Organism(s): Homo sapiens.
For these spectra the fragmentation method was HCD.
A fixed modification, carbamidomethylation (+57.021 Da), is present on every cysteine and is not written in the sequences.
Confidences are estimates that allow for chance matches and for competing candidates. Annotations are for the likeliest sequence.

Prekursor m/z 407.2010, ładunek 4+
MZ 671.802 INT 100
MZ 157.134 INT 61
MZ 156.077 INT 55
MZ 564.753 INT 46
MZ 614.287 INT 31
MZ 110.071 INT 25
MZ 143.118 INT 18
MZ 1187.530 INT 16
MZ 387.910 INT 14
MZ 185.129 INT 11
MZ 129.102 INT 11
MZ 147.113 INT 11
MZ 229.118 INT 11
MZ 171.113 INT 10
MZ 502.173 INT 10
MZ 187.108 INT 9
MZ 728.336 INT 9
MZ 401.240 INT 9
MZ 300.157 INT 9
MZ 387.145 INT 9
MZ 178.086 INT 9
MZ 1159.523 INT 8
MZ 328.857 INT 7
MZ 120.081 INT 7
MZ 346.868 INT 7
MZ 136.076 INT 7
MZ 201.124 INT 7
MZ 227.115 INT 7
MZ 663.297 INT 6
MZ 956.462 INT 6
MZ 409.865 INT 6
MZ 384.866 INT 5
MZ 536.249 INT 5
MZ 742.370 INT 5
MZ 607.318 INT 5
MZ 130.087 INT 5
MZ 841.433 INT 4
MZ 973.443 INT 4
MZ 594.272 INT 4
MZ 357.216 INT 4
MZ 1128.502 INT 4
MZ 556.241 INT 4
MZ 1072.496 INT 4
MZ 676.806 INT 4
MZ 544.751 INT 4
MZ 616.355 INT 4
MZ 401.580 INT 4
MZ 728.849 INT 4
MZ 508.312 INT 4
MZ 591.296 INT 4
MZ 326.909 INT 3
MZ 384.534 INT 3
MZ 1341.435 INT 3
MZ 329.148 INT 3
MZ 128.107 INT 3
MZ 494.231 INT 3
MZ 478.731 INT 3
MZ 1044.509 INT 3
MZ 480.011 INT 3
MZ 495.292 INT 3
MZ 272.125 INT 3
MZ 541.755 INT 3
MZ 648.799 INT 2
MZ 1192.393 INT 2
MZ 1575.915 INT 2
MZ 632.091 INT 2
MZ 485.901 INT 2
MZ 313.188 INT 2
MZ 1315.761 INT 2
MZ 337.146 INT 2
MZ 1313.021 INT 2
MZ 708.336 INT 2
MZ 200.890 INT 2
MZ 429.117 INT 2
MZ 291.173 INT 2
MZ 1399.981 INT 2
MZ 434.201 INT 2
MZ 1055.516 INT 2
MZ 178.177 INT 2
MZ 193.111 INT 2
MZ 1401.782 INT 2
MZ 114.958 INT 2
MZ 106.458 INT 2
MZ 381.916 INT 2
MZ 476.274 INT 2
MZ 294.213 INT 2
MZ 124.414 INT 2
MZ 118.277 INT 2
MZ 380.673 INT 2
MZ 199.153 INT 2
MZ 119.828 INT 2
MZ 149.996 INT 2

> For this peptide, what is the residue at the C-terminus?
That is histidine (H).

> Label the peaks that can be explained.
110.071: immonium H; 136.076: immonium Y; 143.118: a2; 156.077: y1; 157.134: internal AI-28; 171.113: b2; 185.129: internal AI; 201.124: internal ID-28; 227.115: y2; 229.118: internal ID; 272.125: internal DVG; 300.157: internal AID; 387.145: y3; 409.865: y10^3; 485.901: y12^3; 502.173: y4; 536.249: y8^2; 556.241: y9-17^2; 564.753: y9^2; 614.287: y10^2; 663.297: y11-17^2; 671.802: y11^2; 728.336: y12^2; 1128.502: y9

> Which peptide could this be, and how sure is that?
VAIDVGYRHIDCAH
Confidence: 99%

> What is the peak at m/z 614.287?
The annotation at m/z 614.287 is y10^2, which stands for the last 10 residues (VGYRHIDCAH), charge 2+.

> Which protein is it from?
Aldo-keto reductase family 1 member B1 (AKR1B1, P15121), residues 34 to 47.

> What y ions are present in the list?
y1, y2, y3, y4, y8, y9, y10, y11 and y12.